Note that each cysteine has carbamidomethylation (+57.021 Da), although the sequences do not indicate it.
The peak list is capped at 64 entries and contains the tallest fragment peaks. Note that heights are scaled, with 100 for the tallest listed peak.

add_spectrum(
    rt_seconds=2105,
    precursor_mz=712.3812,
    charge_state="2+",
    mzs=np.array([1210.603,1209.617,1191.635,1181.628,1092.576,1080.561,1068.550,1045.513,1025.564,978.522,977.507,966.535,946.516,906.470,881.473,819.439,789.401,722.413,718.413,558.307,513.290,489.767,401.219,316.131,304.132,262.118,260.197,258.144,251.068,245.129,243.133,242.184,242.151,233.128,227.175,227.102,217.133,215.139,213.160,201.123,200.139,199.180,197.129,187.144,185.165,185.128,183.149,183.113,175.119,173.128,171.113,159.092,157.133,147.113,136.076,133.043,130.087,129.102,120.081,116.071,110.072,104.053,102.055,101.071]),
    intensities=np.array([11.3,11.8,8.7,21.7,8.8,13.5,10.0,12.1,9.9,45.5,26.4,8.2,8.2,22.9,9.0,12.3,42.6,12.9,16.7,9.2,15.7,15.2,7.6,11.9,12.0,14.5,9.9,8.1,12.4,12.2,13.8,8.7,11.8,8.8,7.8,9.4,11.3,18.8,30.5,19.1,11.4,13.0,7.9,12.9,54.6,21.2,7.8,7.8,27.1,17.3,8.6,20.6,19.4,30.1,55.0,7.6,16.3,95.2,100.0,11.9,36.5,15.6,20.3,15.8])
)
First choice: ALFNPYGSIVNTK
P(correct): 99%
Could also be: none found
Mods: none; Formula: C66H102N16O19; Calculated monoisotopic mass: 1422.7507 Da; Precursor error: -2.0 ppm; Matched intensity: 36%; Stretches of unproven order: A1-L2, G7-T12
Labelled peaks: 120.081: immonium F, 129.102: y1-H2O, 136.076: immonium Y, 978.522: y9, 147.113: y1, 185.128: b2, 157.133: a2, 718.413: y7, 130.087: y1-NH3, 489.767: y9++, 881.473: y8, 1092.576: y10, 258.144: int(GSI)

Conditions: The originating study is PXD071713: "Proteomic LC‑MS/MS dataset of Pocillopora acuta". The sample derives from Pocillopora acuta. The sample: material: whole larvae (pool of 10); time: planula larva. The protease used was trypsin. Instrument: Q Exactive HF (fragmentation by HCD).